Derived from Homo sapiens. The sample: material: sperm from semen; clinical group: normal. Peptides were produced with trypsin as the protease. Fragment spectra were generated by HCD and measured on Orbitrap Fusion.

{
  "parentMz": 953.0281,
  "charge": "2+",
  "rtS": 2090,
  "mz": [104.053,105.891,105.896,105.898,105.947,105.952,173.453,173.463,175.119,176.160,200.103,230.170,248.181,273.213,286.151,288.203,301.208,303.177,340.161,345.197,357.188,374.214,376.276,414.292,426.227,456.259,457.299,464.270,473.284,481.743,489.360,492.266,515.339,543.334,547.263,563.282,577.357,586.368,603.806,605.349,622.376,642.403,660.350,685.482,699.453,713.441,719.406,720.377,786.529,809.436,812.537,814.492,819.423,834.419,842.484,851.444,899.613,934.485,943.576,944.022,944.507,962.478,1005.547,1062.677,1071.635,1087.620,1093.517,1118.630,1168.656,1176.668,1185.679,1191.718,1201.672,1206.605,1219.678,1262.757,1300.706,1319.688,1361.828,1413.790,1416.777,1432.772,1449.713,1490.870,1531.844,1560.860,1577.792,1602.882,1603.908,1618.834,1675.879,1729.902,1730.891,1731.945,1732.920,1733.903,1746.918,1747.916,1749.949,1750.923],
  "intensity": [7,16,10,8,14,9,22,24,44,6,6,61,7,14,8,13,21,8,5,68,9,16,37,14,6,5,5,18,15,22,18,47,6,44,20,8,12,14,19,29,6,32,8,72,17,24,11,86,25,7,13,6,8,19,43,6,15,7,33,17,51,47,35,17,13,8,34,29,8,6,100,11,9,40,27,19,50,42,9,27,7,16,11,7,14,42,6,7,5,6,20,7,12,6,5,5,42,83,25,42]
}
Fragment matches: y1 +R = 175.12; y2 +Q = 303.18; y3 +A = 374.21; y4 +V = 473.28; y5 +L = 586.37; y6 +L = 699.45; y7 +L = 812.54; y8 +M = 943.58; y9 +Q = 1071.64; y10 +N = 1185.68; y11 +D = 1300.71; y12 +I = 1413.79; y13 +F = 1560.86; b1 +[+229.1629]-D = 345.20; b2 +F = 492.27; b3 +I = 605.35; b4 +D = 720.38; b5 +N = 834.42; b6 +Q = 962.48; b7 +M = 1093.52; b8 +L = 1206.61; b9 +L = 1319.69; b10 +L = 1432.77; b11 +V = 1531.84; b12 +A = 1602.88; y2-NH3 = 286.15; y3-NH3 = 357.19; y4-NH3 = 456.26; y10-NH3 = 1168.66; a2 = 464.27; a3 = 577.36; a6 = 934.49; precursor-H2O(2+) = 944.02; precursor-NH3(2+) = 944.51; int. AQ = 200.10; immonium M = 104.05; tag ion = 230.17
Proposed peptide: [+229.1629]-DFIDNQMLLLVAQR, 0.99
Modified residues: a TMT 6/10/11-plex tag on the N-terminus
Formula: C82[13C]4H142N21[15N]O24S
Precursor mass error: +1.3 ppm
Intensity explained: 49%
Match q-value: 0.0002
Source protein: Protein phosphatase Slingshot homolog 3 (SSH3, Q8TE77)
Taxon: Homo sapiens
Residues whose order the peaks leave open: none
Likely co-fragmented peptide: [+229.1629]-ALEVAEYLTPVLK[+229.1629]/2 at m/z 952.58, with y1 = 376.28; b2 = 414.29; y2 = 489.36; b3 = 543.33; b4 = 642.40; y4 = 685.48; b5 = 713.44; y5 = 786.53; b6 = 842.48; y6 = 899.61; b7 = 1005.55; y7 = 1062.68; b8 = 1118.63; y8 = 1191.72; b9 = 1219.68; y9 = 1262.76; y10 = 1361.83; y11 = 1490.87